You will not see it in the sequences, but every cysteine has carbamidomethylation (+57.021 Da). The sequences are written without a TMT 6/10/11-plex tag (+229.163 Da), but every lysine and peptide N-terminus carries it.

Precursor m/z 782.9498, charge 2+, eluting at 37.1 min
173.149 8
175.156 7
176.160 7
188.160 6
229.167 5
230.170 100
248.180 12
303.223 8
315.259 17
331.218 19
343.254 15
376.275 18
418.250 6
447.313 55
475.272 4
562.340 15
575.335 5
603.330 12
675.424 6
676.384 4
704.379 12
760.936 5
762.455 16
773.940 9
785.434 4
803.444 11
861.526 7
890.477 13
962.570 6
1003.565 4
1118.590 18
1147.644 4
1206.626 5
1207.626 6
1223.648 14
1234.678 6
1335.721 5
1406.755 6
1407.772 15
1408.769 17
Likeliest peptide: TSGQTVSIDAK
Conf.: confident, 99%
Chemical formula: C61[13C]8H119N15[15N]2O23; Explained intensity: 71%; Backbone bonds with an ion: 10 of 10; From protein: AP-3 complex subunit delta-1 (AP3D1, A0A669CG80); Taxon: Oreochromis niloticus; Order not fixed by the main ion series: none
Fragment matches:
230.170,intact tag
303.223,a1
331.218,b1
376.275,y1
418.250,b2
447.313,y2
475.272,b3
562.340,y3
575.335,a4
603.330,b4
675.424,y4
676.384,a5
704.379,b5
762.455,y5
773.940,p-H2O 2+
785.434,b6-H2O
803.444,b6
861.526,y6
890.477,b7
962.570,y7
1003.565,b8
1118.590,b9
1147.644,y9
1234.678,y10

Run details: The sample is from Oreochromis niloticus niloticus. The digestion used trypsin. Spectra were recorded on Q Exactive using HCD fragmentation.